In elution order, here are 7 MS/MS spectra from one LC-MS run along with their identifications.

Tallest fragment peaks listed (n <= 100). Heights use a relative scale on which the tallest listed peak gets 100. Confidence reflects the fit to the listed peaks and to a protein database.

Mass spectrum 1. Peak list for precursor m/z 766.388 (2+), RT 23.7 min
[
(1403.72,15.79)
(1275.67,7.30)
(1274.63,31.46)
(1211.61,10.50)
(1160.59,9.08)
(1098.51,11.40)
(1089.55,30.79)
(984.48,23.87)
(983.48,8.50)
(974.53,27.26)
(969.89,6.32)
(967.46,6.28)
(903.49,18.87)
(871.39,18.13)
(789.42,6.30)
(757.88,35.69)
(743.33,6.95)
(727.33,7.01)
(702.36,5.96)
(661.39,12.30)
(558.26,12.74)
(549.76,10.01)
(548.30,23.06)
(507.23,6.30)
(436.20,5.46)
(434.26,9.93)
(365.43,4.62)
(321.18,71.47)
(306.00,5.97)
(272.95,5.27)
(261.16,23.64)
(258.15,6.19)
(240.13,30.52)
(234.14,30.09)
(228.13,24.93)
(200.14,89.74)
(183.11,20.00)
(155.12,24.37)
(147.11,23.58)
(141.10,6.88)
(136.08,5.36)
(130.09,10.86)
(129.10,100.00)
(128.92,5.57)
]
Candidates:
  KENADANQLNISSK: 99%
Monoisotopic mass: 1530.7638 Da
Peaks accounted for: y1 147.11, y2 234.14, y3 321.18, y4 434.26, y5 548.30, y6 661.39, y8 903.49, y9 974.53, y10 1089.55, y11 1160.59, y12 1274.63, b2 258.15, b5 558.26, b7 743.33, b8 871.39, b8²⁺ 436.20, b9 984.48, b10 1098.51, b10²⁺ 549.76, b11 1211.61, y1-H2O 129.10, y1-NH3 130.09, b2-H2O 240.13, b9-NH3 967.46, prec-NH3²⁺ 757.88, internal LN-CO 200.14, internal LN 228.13

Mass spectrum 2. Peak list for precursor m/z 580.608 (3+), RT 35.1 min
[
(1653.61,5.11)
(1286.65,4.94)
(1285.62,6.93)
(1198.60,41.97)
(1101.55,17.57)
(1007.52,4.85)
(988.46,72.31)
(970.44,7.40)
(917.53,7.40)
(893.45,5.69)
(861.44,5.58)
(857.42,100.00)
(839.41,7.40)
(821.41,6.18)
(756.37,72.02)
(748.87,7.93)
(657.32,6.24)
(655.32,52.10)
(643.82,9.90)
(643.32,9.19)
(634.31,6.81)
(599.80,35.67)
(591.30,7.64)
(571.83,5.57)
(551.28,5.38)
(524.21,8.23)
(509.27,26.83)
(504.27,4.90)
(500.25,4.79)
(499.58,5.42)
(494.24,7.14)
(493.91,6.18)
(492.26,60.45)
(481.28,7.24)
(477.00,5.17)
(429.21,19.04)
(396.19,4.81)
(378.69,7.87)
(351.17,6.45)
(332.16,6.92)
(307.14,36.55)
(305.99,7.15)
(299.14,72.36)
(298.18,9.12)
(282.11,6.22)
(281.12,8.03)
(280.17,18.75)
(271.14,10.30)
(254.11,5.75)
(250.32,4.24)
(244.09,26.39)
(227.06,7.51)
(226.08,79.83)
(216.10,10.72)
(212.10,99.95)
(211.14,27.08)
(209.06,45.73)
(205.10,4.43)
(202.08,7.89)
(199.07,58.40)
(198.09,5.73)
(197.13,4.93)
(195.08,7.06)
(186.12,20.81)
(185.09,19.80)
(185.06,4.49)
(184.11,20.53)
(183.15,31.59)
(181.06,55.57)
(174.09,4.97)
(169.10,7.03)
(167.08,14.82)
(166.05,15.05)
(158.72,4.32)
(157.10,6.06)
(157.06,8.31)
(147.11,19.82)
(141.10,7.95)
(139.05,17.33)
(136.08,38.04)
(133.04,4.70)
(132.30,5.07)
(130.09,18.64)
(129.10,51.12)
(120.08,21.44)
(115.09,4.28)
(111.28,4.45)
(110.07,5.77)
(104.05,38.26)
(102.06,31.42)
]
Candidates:
  ENPNSPLMTTYK(+57.02)C(+57.02)K: 90%
Monoisotopic mass: 1738.8018 Da
Peaks accounted for: y1 147.11, y2 307.14, y3 492.26, y4 655.32, y5 756.37, y5²⁺ 378.69, y6 857.42, y6²⁺ 429.21, y7 988.46, y8 1101.55, y8²⁺ 551.28, y9 1198.60, y9²⁺ 599.80, y10 1285.62, y10²⁺ 643.32, y12²⁺ 748.87, y12³⁺ 499.58, b2 244.09, y1-H2O 129.10, y1-NH3 130.09, y6-H2O 839.41, y7-H2O 970.44, y10-H2O²⁺ 634.31, b2-H2O 226.08, b2-NH3 227.06, b5-H2O 524.21, a1 102.06, a2 216.10, internal SP-CO 157.10, internal SP-H2O 167.08, internal NS-CO 174.09, internal PL-CO 183.15, internal NP-CO 184.11, internal SP 185.09, internal NS 202.08, internal PL 211.14, internal NP 212.10, internal SPL-H2O 280.17, internal PNS-H2O 281.12, internal SPL 298.18, internal PNS 299.14, internal PNSPL 509.27, immonium M 104.05, immonium C(cam) 133.04, immonium Y 136.08, y10²⁺ M+1 643.82

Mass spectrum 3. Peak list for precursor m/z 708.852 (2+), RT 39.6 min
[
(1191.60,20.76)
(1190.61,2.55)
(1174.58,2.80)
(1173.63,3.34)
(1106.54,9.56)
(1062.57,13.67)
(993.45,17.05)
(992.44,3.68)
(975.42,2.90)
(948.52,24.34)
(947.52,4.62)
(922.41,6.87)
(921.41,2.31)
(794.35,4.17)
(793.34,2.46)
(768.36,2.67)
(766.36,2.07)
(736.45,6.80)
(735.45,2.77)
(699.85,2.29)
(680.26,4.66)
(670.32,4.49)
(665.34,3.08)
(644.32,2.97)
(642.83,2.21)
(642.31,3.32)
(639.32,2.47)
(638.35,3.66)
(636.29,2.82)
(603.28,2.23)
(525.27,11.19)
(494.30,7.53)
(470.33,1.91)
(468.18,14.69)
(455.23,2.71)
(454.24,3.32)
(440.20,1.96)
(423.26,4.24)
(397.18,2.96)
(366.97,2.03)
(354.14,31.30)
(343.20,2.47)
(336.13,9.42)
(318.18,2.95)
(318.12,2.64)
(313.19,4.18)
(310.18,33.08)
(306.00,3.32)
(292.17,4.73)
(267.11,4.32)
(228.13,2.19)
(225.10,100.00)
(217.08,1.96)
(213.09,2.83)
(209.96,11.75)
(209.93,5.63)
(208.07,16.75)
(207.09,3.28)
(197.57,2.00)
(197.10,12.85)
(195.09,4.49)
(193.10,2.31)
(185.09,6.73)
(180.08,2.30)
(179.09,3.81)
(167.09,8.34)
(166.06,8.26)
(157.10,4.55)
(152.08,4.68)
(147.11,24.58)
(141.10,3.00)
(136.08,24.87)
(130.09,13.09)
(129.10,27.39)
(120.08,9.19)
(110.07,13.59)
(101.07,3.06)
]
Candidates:
  SHENPDLQAIYK isolated at M+2: 99%
Monoisotopic mass: 1413.6888 Da
Peaks accounted for: y1 147.11, y2 310.18, y3 423.26, y4 494.30, y6 735.45, y8 947.52, y10 1190.61, b2 225.10, b3 354.14, b4 468.18, b6 680.26, b7 793.34, b7²⁺ 397.18, b8 921.41, b9 992.44, y1-H2O 129.10, y1-NH3 130.09, y2-H2O 292.17, b2-H2O 207.09, b3-H2O 336.13, b9-NH3 975.42, a2 197.10, internal PD-CO 185.09, internal PD 213.09, internal HE 267.11, internal LQA 313.19, internal PDLQA 525.27, internal PDLQAI 638.35, immonium Q 101.07, immonium H 110.07, immonium Y 136.08, y6 M+1 736.45, b7 M+1 794.35, b8 M+1 922.41, y8 M+1 948.52, b9 M+1 993.45

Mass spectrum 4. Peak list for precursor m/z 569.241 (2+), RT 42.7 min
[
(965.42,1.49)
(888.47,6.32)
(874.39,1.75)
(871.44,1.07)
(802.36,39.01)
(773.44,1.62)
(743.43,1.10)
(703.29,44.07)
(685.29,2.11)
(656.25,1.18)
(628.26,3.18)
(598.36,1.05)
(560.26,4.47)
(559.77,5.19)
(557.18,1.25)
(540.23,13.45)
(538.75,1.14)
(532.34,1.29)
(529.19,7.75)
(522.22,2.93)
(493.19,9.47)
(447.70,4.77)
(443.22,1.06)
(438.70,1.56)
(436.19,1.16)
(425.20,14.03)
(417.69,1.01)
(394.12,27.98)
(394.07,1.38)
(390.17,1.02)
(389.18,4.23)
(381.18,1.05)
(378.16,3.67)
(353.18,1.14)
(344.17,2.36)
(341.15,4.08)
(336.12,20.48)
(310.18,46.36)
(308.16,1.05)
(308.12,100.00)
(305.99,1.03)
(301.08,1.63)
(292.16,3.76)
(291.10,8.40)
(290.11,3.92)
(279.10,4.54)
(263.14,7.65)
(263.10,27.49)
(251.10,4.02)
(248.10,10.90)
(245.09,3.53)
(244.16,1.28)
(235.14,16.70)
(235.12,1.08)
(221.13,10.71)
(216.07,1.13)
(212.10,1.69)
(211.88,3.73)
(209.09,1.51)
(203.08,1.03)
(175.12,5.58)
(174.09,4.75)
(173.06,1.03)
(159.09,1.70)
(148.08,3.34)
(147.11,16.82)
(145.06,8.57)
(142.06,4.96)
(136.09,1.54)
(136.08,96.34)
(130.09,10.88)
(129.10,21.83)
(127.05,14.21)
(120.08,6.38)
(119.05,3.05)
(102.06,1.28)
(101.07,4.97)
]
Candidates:
  (+57.02)-DYVYDDYK: 85%
Monoisotopic mass: 1136.4662 Da
Peaks accounted for: y1 147.11, y2 310.18, y3 425.20, y4 540.23, y5 703.29, y6 802.36, y7 965.42, b1 173.06, b2 336.12, y1-H2O 129.10, y1-NH3 130.09, y2-H2O 292.16, y4-H2O 522.22, y5-H2O 685.29, a1 145.06, a2 308.12, internal YV-CO 235.14, internal YD-CO 251.10, internal YV 263.14, internal YD 279.10, internal VYD 378.16, internal YDD 394.12, internal VYDD 493.19, immonium Y 136.08

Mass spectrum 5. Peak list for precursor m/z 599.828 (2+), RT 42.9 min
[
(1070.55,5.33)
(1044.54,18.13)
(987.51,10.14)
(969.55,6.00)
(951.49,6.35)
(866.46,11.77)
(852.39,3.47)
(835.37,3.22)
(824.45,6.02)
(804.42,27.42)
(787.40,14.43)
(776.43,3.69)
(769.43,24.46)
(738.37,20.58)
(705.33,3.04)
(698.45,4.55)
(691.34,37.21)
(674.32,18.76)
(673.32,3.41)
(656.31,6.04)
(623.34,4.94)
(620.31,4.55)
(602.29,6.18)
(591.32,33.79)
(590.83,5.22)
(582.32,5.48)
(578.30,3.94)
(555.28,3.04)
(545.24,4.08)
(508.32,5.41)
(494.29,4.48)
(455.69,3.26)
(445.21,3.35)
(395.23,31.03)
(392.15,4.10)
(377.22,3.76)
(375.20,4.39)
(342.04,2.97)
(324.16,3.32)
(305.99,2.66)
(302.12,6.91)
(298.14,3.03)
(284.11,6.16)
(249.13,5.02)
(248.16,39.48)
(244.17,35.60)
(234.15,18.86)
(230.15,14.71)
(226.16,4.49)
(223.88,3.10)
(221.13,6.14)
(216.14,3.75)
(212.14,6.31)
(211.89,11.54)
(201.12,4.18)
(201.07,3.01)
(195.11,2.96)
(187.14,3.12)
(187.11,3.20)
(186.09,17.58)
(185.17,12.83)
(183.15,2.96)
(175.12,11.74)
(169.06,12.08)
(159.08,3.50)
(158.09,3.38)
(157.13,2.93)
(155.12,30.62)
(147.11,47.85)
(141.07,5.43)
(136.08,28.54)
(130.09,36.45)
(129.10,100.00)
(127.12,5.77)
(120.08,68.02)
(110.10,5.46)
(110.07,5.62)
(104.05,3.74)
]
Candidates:
  (+26.02)-KGYSGTAIFTK: 90%
Monoisotopic mass: 1197.6394 Da
Peaks accounted for: y1 147.11, y2 248.16, y3 395.23, y4 508.32, y8 824.45, y9 987.51, y10 1044.54, b1 155.12, b2 212.14, b3 375.20, b6 620.31, b7 691.34, b8 804.42, b9 951.49, y1-H2O 129.10, y1-NH3 130.09, y2-H2O 230.15, y3-H2O 377.22, b2-NH3 195.11, b4-NH3 445.21, b6-H2O 602.29, b7-H2O 673.32, b7-NH3 674.32, b8-NH3 787.40, a1 127.12, a8 776.43, prec-H2O²⁺ 590.83, prec-NH3²⁺ 591.32, internal GT-H2O 141.07, internal GT 159.08, internal FT-CO 221.13, internal FT 249.13, immonium F 120.08, immonium Y 136.08

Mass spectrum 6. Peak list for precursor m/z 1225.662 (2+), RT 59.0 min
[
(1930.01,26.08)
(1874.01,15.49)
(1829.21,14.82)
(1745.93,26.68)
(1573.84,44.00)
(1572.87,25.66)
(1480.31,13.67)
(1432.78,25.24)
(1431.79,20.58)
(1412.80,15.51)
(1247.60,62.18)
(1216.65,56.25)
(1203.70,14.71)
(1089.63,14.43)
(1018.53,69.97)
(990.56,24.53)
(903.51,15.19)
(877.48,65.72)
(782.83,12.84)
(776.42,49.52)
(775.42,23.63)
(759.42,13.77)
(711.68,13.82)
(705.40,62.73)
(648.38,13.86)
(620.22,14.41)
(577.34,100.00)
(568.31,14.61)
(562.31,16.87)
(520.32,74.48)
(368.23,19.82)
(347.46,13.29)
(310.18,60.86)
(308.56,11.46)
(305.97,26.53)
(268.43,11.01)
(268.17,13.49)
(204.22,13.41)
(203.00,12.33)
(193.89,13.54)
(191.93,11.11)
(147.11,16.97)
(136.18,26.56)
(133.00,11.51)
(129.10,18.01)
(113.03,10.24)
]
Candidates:
  YLRENVKDNDLVITAGAGPIYK isolated at M+1: 99%
Monoisotopic mass: 2448.3013 Da
Peaks accounted for: y1 147.11, y2 310.18, y4 520.32, y5 577.34, y6 648.38, y7 705.40, y8 776.42, y9 877.48, y10 990.56, y11 1089.63, y14 1431.79, b4 562.31, b6 775.42, b7 903.51, b8 1018.53, b10 1247.60, b13 1572.87, b18 1930.01, y1-H2O 129.10, y8-NH3 759.42, prec-NH3²⁺ 1216.65, internal GPI 268.17, y14 M+1 1432.78

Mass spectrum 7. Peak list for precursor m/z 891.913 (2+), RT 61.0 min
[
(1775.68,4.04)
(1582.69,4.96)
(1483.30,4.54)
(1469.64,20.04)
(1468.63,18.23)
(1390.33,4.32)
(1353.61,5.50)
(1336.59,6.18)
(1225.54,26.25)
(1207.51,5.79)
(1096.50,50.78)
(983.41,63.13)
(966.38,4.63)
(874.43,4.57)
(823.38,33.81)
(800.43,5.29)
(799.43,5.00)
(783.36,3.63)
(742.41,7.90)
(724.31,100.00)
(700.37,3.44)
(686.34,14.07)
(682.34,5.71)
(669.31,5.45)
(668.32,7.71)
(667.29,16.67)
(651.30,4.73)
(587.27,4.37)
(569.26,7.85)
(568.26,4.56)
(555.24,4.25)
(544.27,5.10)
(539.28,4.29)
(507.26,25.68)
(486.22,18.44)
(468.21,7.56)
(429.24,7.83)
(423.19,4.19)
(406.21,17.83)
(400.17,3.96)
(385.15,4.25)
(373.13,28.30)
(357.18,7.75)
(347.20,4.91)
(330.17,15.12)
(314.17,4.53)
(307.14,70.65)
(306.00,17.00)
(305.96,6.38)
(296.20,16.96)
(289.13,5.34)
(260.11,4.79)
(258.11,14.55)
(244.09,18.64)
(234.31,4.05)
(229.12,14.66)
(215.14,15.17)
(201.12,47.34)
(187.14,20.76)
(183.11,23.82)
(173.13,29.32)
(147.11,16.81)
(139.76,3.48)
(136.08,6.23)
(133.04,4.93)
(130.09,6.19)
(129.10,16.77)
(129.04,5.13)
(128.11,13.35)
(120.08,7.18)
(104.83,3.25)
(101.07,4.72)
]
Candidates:
  VTIDQELC(+57.02)VGC(+57.02)TVC(+57.02)K isolated at M+1: 99%
Monoisotopic mass: 1780.8158 Da
Peaks accounted for: y1 147.11, y2 307.14, y3 406.21, y4 507.26, y5 667.29, y6 724.31, y7 823.38, y8 983.41, y9 1096.50, y10 1225.54, y11 1353.61, y12 1468.63, b2 201.12, b4 429.24, b6 686.34, b7 799.43, y1-H2O 129.10, y1-NH3 130.09, y2-H2O 289.13, y8-NH3 966.38, y10-H2O 1207.51, y11-NH3 1336.59, b2-H2O 183.11, b3-H2O 296.20, b5-H2O 539.28, b6-H2O 668.32, b6-NH3 669.31, a2 173.13, internal TI-CO 187.14, internal TI 215.14, internal ID 229.12, internal DQ 244.09, internal QE 258.11, internal C(+57.02)V 260.11, internal TID 330.17, internal IDQ 357.18, internal DQE 373.13, internal IDQE 486.22, immonium Q 101.07, immonium C(cam) 133.04, b7 M+1 800.43, y12 M+1 1469.64

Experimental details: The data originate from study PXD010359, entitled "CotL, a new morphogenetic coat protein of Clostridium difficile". Sample species: Clostridioides difficile 630. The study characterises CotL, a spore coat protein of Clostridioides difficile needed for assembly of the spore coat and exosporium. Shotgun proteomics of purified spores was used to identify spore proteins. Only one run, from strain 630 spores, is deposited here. Recorded for this sample: strain: 630; material: spores; extract: total spore proteins, urea 8 M. Protease used: trypsin. The fragmentation method was HCD, and the measurements were made on Q Exactive HF.